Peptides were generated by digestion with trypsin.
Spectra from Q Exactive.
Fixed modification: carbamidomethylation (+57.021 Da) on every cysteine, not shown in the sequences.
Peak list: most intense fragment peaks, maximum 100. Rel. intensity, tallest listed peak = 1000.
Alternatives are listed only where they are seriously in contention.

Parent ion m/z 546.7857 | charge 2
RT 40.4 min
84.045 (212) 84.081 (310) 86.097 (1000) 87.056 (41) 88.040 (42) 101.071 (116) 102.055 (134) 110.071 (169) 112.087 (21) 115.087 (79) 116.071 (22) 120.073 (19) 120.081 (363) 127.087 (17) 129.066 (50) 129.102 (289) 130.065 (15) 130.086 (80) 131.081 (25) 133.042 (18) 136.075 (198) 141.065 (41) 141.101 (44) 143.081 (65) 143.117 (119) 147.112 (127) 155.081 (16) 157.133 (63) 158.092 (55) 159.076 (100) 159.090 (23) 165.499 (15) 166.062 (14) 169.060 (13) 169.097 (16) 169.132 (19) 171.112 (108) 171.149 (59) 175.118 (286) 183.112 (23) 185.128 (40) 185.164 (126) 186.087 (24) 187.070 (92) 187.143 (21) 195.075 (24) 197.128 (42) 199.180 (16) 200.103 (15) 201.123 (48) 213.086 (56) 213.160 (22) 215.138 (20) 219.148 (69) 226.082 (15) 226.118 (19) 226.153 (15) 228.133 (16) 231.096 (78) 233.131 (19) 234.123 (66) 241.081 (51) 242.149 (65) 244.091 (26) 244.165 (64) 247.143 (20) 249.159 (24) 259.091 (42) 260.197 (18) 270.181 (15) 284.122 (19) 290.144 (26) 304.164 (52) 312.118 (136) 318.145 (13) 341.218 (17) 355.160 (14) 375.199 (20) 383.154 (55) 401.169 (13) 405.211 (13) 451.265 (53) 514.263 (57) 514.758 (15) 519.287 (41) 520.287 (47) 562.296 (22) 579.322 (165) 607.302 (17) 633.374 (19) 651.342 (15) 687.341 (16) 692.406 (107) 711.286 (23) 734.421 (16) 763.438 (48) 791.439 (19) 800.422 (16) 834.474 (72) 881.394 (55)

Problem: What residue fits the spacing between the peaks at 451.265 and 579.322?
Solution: A residue mass of 128.059, that of glutamine (Q), matches the observed gap of 128.057.

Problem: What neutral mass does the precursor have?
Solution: The m/z less the proton mass (1.00728), all multiplied by 2, is 1091.557 Da.

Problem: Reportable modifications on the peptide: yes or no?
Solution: No, nothing to report.

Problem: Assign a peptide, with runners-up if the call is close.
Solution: EEAAIQYIR
Posterior probability: 99%

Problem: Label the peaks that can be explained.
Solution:
mz,ion
175.118,y1 +R
451.265,y3 +YI
579.322,y4 +Q
692.406,y5 +I
763.438,y6 +A
834.474,y7 +A
259.091,b2 +EE
401.169,b4 +AA
158.092,y1-NH3
562.296,y4-NH3
241.081,b2-H2O
312.118,b3-H2O
383.154,b4-H2O
102.055,a1
231.096,a2
405.211,IQY internal
84.045,imm E-H2O
86.097,imm L/I
101.071,imm Q
112.087,imm R-NH3
136.075,imm Y